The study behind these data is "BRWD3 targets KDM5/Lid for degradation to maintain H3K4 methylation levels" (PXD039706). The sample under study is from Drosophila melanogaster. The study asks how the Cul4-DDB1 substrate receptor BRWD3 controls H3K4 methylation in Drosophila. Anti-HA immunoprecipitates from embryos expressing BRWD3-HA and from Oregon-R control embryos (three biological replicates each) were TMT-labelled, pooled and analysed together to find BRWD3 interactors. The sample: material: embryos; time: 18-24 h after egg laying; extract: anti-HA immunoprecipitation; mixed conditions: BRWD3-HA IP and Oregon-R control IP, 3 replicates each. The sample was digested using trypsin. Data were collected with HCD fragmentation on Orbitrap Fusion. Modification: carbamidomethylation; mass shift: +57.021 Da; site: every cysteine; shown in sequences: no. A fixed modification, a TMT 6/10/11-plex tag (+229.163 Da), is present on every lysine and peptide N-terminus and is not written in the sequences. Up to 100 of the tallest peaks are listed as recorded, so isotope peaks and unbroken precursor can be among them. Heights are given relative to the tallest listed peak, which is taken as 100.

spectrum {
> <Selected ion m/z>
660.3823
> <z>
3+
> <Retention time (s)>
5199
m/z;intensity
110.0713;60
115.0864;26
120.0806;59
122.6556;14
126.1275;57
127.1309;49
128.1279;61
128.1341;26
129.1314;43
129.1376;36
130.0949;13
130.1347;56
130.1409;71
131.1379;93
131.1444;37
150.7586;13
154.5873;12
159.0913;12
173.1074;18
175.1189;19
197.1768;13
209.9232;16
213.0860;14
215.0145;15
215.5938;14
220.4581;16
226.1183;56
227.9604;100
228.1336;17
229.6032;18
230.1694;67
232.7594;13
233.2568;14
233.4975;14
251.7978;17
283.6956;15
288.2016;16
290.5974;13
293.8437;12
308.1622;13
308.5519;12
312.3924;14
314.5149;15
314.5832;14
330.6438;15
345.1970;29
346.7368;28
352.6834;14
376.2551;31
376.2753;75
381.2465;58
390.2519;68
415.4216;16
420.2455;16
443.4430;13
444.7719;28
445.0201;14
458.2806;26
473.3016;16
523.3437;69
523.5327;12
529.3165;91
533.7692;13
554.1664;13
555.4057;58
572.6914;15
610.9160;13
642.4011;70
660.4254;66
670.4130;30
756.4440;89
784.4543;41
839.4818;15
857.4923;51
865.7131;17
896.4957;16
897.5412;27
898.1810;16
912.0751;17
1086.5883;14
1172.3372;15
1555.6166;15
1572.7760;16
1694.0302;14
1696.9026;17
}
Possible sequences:
1. DLALNTPQLNFFK [0.99]
Theoretical neutral mass: 1978.1293 Da
Matched intensity: 49%
Cleavages seen: 11 of 12
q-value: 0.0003
Order not shown by the fragments: P7-Q8
Fragment assignments: 376.2753 is y1+ | 523.3437 is y2+ | 670.4130 is y3+ | 784.4543 is y4+ | 897.5412 is y5+ | 345.1970 is b1+ | 458.2806 is b2+ | 529.3165 is b3+ | 642.4011 is b4+ | 756.4440 is b5+ | 857.4923 is b6+ | 839.4818 is b6-H2O+ | 120.0806 is F immonium | 230.1694 is intact tag | 126.1275 is reporter | 127.1309 is reporter | 128.1279 is reporter | 128.1341 is reporter | 129.1314 is reporter | 129.1376 is reporter | 130.1347 is reporter | 130.1409 is reporter | 131.1379 is reporter | 131.1444 is reporter